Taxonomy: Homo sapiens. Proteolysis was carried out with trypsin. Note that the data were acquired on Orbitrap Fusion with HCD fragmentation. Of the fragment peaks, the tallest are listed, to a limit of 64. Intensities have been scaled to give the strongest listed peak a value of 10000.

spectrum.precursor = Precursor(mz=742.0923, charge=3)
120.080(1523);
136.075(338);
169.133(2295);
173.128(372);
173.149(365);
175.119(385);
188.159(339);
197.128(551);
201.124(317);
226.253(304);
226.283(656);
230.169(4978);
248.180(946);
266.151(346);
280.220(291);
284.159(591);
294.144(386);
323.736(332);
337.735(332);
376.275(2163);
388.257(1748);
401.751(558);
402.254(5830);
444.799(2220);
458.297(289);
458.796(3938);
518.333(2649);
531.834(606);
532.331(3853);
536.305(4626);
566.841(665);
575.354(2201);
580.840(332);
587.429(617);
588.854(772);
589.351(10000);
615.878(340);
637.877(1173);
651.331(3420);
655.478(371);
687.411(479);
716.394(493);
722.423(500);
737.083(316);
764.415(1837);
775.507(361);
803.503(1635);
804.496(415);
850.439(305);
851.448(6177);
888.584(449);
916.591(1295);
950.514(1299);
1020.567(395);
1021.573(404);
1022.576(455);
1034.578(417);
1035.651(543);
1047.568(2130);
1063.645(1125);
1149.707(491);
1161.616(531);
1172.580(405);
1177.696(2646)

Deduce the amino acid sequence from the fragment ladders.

With m/z 742.0923 and charge 3+, the precursor has a neutral mass of 2223.255 Da.

y fragments, read from the C-terminus, starting with one water and one proton (19.018):
y1 376.275: +357.257 = K(+229.16)
y2 536.305: +160.030 = C(+57.02)
y3 651.331: +115.026 = D
y4 764.415: +113.084 = L/I
y5 851.448: +87.033 = S
y6 950.514: +99.066 = V
y7 1047.568: +97.054 = P
y8 1161.616: +114.048 = N
Difference between MH+ and the last y ion: 1062.65 = an open gap

b fragments, read from the N-terminus, starting with one proton (1.007):
b1 587.429: +586.422 = K(+229.16) with the terminal +229.16
b3 803.503: +216.074 = a gap (could be D + T, or E + S, in either order)
b4 916.591: +113.088 = L/I
b5 1063.645: +147.054 = F
b6 1177.696: +114.051 = N

That gives [+229.1629]-K[+229.1629]{216.074}LFNPVSLDC[+57.0215]K[+229.1629]; these steps do not settle the rest. Each L may be isoleucine.

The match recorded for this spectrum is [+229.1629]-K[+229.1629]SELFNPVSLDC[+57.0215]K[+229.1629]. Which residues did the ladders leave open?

216.074 = SE (calculated 216.075)
Whole peptide: calculated 2223.254 Da, measured 2223.255.

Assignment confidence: very strong, 99%
Assigned peaks: 376.275 y1 +K[+229.1629]; 536.305 y2 +C[+57.0215]; 651.331 y3 +D; 764.415 y4 +L; 851.448 y5 +S; 950.514 y6 +V; 1047.568 y7 +P; 1161.616 y8 +N; 587.429 b1 +[+229.1629]-K[+229.1629]; 337.735 b2++ +S; 803.503 b3 +E; 402.254 b3++; 916.591 b4 +L; 458.796 b4++; 1063.645 b5 +F; 532.331 b5++; 1177.696 b6 +N; 589.351 b6++; 637.877 b7++ +P; 687.411 b8++ +V; 580.840 b6-NH3++; 775.507 a3; 888.584 a4; 1149.707 a6; 169.133 int PV-CO; 173.128 int SL-CO; 197.128 int PV; 201.124 int SL; 266.151 int PVS-H2O; 284.159 int PVS; 120.080 imm(F); 230.169 cleaved tag